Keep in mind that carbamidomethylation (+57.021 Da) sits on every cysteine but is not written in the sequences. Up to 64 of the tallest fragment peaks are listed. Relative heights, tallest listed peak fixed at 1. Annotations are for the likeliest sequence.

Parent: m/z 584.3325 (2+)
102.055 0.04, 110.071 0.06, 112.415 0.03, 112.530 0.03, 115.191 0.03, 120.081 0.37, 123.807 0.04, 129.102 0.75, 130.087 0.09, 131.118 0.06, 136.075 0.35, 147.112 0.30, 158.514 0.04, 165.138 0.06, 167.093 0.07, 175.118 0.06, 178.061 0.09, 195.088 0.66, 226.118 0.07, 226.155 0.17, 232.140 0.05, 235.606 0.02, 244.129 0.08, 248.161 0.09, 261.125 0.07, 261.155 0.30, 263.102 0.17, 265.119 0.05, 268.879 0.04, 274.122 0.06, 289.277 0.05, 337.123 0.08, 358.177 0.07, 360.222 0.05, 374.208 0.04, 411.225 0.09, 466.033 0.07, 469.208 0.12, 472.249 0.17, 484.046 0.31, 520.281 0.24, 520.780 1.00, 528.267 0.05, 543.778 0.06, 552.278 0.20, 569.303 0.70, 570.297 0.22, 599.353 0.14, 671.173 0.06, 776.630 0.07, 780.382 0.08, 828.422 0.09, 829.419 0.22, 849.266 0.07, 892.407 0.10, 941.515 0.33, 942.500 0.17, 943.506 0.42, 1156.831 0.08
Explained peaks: 147.112 -> y1, 261.155 -> y2, 472.249 -> y4, 569.303 -> y5, 942.500 -> y8, 520.281 -> y9²⁺, 226.155 -> b2, 599.353 -> b5, 129.102 -> y1-H2O, 130.087 -> y1-NH3, 244.129 -> y2-NH3, 552.278 -> y5-NH3, 828.422 -> y7-NH3, 358.177 -> PPY internal, 374.208 -> PYI internal, 136.075 -> Y immonium
Peptide call: KPPYIPPNNK
Confidence: highly likely
Mods: none; Monoisotopic mass: 1166.6448 Da; Intensity explained: 40%; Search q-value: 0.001; From protein: GH11706p (Dmel\CG14355, Q9VFM5); Protein's organism: Drosophila melanogaster; Measured neutral mass: 1166.650 Da

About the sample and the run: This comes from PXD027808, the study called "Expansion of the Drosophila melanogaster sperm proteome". This one is from Drosophila melanogaster. Conditions of this sample: strain: w1118; material: sperm from seminal vesicles; time: 7 days old; medium: cornmeal medium. For digestion, trypsin was used. MS instrument: Q Exactive.